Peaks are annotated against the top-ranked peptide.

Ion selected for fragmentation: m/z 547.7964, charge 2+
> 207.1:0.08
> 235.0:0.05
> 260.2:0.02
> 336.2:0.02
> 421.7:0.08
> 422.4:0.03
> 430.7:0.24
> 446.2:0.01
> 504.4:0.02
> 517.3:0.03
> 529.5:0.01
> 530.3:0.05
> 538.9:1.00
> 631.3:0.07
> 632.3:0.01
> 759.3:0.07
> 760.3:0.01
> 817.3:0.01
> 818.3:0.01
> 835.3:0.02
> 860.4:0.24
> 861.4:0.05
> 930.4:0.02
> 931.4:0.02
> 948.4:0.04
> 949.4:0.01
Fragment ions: 260.2 [y2+ +IK] | 517.3 [y5+ +SGL] | 631.3 [y6+ +N] | 759.3 [y7+ +Q] | 860.4 [y8+ +T] | 430.7 [y8++] | 235.0 [b2+ +SF] | 336.2 [b3+ +T] | 835.3 [b8+] | 948.4 [b9+ +I] | 421.7 [y8-H2O++] | 446.2 [b4-H2O+] | 817.3 [b8-H2O+] | 818.3 [b8-NH3+] | 930.4 [b9-H2O+] | 207.1 [a2+] | 538.9 [prec-H2O++] | 632.3 [y6+ isotope] | 760.3 [y7+ isotope] | 861.4 [y8+ isotope] | 949.4 [b9+ isotope]
Top candidate: SFTQNSGLIK (confident, 99%)
Precursor error: +1.3 ppm
Backbone bonds with an ion: 6 of 9
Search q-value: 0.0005
Residues the ladder does not order: S1-F2, S6-L8

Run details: Experimental condition: run type: standard; material: synthetic tryptic peptide pool. Fragment spectra were generated by CID and measured on Orbitrap Fusion ETD. MS2 resolution: low (0.5 m/z tolerance). The sample consists of synthetic peptides.